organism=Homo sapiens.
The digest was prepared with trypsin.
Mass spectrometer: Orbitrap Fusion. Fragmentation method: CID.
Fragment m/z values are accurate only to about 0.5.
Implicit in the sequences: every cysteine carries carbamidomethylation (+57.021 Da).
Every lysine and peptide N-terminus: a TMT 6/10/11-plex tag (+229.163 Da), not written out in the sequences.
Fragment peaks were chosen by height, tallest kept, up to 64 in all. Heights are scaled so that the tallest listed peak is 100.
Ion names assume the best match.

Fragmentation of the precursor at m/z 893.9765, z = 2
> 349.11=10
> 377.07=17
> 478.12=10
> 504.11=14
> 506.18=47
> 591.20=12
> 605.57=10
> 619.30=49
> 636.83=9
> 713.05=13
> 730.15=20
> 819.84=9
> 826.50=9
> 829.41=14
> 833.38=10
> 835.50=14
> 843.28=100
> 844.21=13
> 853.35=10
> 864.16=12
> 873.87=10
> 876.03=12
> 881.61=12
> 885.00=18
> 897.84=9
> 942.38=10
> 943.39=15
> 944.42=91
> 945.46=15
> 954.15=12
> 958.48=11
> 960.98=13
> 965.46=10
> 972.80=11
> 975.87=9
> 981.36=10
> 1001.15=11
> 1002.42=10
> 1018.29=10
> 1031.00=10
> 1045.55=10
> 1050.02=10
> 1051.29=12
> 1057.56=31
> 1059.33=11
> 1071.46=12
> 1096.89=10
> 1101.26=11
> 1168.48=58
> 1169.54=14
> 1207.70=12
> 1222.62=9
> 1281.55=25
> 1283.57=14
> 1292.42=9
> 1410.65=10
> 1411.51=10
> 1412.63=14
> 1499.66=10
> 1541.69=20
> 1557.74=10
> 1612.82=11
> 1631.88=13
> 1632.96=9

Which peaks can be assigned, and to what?
504.11 (y4) | 730.15 (y6) | 843.28 (y7) | 958.48 (y8) | 1071.46 (y9) | 1168.48 (y10) | 1281.55 (y11) | 1410.65 (y12) | 377.07 (b1) | 506.18 (b2) | 619.30 (b3) | 829.41 (b5) | 944.42 (b6) | 1057.56 (b7) | 1283.57 (b9) | 1412.63 (b10) | 1541.69 (b11) | 1612.82 (b12) | 349.11 (a1) | 478.12 (a2) | 591.20 (a3) | 885.00 (prec-H2O^2) | 844.21 (y7 isotope) | 945.46 (b6 isotope) | 1169.54 (y10 isotope) | 1411.51 (y12 isotope)

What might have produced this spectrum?
FELPLDIPEEEAR - very strong, 99%

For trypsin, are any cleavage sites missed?
It has none.